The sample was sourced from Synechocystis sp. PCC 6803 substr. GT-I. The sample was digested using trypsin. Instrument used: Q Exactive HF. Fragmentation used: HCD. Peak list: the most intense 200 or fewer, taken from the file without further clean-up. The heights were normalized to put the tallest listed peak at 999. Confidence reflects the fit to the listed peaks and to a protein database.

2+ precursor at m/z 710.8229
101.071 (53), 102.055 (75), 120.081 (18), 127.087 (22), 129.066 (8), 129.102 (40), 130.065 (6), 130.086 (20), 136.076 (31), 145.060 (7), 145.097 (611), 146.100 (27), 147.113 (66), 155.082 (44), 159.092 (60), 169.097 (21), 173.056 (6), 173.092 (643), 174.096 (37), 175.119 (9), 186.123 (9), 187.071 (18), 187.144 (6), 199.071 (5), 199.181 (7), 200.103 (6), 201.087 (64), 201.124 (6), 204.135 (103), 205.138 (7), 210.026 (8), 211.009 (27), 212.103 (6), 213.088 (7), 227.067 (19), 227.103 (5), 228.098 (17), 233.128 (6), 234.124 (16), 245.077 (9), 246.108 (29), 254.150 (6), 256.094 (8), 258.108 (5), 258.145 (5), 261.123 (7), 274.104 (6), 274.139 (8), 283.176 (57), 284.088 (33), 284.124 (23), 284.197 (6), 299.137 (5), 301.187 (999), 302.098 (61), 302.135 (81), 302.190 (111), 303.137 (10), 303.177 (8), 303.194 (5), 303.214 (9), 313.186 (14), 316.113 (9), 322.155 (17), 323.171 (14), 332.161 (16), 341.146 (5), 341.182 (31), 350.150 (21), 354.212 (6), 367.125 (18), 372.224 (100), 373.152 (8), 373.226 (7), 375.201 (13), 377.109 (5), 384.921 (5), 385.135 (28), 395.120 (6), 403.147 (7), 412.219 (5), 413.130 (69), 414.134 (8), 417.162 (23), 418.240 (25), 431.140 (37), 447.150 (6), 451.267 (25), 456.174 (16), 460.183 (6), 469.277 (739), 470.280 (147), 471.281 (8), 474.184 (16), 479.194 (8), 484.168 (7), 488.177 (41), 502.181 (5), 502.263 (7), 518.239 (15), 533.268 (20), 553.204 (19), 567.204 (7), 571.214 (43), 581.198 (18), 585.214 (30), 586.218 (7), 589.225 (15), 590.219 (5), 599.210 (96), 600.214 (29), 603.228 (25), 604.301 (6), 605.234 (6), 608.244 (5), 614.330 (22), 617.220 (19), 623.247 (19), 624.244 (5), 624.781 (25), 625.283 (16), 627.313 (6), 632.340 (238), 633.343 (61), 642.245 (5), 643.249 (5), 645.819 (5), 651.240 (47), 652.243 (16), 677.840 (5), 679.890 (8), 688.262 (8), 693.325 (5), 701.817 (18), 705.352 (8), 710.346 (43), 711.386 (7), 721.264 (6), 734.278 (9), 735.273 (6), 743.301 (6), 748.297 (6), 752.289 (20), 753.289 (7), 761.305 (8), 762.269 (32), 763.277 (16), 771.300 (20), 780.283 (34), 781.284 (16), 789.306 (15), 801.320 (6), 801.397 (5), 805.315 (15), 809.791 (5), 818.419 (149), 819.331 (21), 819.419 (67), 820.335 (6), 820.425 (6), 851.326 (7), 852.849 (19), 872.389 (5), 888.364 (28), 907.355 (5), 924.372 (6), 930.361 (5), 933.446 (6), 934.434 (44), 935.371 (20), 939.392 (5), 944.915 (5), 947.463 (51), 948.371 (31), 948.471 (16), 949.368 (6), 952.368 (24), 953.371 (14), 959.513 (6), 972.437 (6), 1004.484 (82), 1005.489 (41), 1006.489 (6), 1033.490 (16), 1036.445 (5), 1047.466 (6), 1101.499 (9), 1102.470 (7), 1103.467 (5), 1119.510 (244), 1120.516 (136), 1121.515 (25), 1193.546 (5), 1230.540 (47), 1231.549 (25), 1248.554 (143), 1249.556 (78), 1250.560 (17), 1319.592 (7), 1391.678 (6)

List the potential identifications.
1. TAEN[Deamidated]GEWYPAPGK 99%

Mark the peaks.
y_3 at 301.187, y_5 at 469.277, b_2 at 173.092, a_2 at 145.097, y_10 at 1119.510, y_6 at 632.340, y_7 at 818.419, y_5 isotope at 470.280, y_11 at 1248.554, y_10 isotope at 1120.516, y_3 isotope at 302.190, y_2 at 204.135, y_4 at 372.224, y_9 at 1004.484, b_3 at 302.135, y_11 isotope at 1249.556, immonium E at 102.055, y_7 isotope at 819.419, y_1 at 147.113, int AE at 201.087, y_6 isotope at 633.343, int EN[Deamidated]G at 302.098, immonium W at 159.092, y_3-18 at 283.176, y_8 at 947.463, y_11-18 at 1230.540, b_2-18 at 155.082, int N[Deamidated]GEW at 488.177, y_9 isotope at 1005.489, y_1-18 at 129.102, b_2 isotope at 174.096, int EN[Deamidated]GE at 431.140, int EN[Deamidated]G-18 at 284.088, immonium Y at 136.076, b_6-18 at 585.214, a_2 isotope at 146.100, y_11(2+) at 624.781, b_6 at 603.228, y_11-18 isotope at 1231.549, y_10 2nd isotope at 1121.515, b_8 at 952.368, b_4 at 417.162, b_3-18 at 284.124, int WY at 350.150, int PA at 169.097, b_7-18 at 771.300, y_1-17 at 130.086, int EN[Deamidated]-18 at 227.067, int GE at 187.071, precursor-18(2+) at 701.817, int WY-28 at 322.155, y_11 2nd isotope at 1250.560, b_5-18 at 456.174, y_11(2+) isotope at 625.283, int YPA at 332.161, y_8 isotope at 948.471, b_5 at 474.184, b_7 at 789.306, int WYPA at 518.239, b_8 isotope at 953.371, int PAPG at 323.171, b_3 isotope at 303.137, int AEN[Deamidated] at 316.113, y_10-18 at 1101.499, int EN[Deamidated] at 245.077, y_2-18 at 186.123, y_5 2nd isotope at 471.281, int GEW at 373.152, int EWY at 479.194, a_3 at 274.139, y_4 isotope at 373.226, b_6-18 isotope at 586.218, y_2 isotope at 205.138, int YP at 261.123, y_12 at 1319.592, int N[Deamidated]G-28 at 145.060, int N[Deamidated]G at 173.056, a_8 at 924.372, y_7 2nd isotope at 820.425, int YP-28 at 233.128, y_9 2nd isotope at 1006.489, y_4-18 at 354.212, y_7-17 at 801.397, y_3 2nd isotope at 303.194